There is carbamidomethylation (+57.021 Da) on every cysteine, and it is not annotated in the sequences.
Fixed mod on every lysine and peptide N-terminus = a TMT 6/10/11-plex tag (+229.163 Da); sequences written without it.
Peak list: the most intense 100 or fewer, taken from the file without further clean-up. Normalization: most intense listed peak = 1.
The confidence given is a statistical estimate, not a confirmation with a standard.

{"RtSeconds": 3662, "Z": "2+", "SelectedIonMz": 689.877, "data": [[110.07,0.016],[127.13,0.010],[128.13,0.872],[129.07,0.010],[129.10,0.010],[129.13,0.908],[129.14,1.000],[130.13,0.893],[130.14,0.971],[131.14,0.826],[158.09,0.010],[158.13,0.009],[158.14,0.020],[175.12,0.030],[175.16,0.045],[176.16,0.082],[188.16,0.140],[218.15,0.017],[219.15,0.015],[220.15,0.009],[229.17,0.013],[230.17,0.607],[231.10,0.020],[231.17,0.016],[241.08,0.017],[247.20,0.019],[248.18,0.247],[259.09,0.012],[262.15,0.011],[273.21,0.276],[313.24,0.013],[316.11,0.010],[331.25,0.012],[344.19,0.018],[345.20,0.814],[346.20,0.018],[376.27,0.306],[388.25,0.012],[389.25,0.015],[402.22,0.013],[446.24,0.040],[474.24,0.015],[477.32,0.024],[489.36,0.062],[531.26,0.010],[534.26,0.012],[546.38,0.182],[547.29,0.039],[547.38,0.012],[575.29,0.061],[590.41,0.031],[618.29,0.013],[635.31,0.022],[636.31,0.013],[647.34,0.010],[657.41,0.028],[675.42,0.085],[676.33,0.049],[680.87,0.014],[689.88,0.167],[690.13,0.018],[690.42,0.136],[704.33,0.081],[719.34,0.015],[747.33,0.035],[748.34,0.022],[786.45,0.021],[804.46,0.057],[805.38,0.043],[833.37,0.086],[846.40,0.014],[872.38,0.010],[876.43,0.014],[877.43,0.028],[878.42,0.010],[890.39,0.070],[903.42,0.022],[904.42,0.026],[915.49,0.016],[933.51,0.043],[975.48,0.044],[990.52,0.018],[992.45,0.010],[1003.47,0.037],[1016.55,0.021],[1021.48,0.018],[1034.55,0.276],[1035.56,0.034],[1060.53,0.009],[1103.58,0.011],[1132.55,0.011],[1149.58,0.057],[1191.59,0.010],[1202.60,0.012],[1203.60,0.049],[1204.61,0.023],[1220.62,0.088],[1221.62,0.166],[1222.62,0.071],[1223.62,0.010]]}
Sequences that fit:
- N(deam)TEEEGLK: 0.99
Chemical formula: C53[13C]8H101N11[15N]2O22; Theoretical neutral mass: 1377.7393 Da; Matched intensity: 81%; Bond coverage: 7 of 7; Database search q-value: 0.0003; Protein: Bcl-2-associated transcription factor 1 (BCLAF1, Q9NYF8); Species: Homo sapiens; Stretches of unproven order: none
Fragment annotation: 127.13 = reporter ion; 128.13 = reporter ion; 129.13 = reporter ion; 129.14 = reporter ion; 130.13 = reporter ion; 130.14 = reporter ion; 131.14 = reporter ion; 230.17 = cleaved tag; 231.10 = internal TE; 231.17 = cleaved tag isotope; 241.08 = internal EE-H2O; 259.09 = internal EE; 316.11 = internal EEG; 345.20 = b1; 346.20 = b1 isotope; 376.27 = y1; 446.24 = b2; 489.36 = y2; 546.38 = y3; 547.29 = a3; 547.38 = y3 isotope; 575.29 = b3; 657.41 = y4-H2O; 675.42 = y4; 676.33 = a4; 680.87 = parent-H2O++; 689.88 = parent++; 704.33 = b4; 786.45 = y5-H2O; 804.46 = y5; 805.38 = a5; 833.37 = b5; 872.38 = b6-H2O; 890.39 = b6; 915.49 = y6-H2O; 933.51 = y6; 975.48 = a7; 1003.47 = b7; 1016.55 = y7-H2O; 1034.55 = y7; 1035.56 = y7 isotope

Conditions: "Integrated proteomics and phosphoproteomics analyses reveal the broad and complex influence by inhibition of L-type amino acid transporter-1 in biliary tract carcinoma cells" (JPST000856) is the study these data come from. The sample was prepared from Homo sapiens. Sample details: strain: KKU-213; material: biliary tract cancer cells; extract: whole proteome. The proteins had been digested by trypsin. Spectrometer: Q Exactive.